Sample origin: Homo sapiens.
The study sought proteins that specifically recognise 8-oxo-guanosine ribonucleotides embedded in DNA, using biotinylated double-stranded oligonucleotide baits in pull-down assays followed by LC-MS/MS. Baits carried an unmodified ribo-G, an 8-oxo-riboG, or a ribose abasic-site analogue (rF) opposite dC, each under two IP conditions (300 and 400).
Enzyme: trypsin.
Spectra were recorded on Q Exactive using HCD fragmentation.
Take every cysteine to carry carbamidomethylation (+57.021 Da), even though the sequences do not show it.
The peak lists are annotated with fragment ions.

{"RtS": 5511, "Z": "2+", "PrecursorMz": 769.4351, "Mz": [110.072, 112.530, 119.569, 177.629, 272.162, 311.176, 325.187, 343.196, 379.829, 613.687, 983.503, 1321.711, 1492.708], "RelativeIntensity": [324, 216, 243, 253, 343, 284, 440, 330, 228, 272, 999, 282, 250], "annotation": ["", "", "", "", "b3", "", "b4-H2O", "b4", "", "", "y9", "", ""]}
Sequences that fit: {"AISALVPQGGPVLCR": "60%"}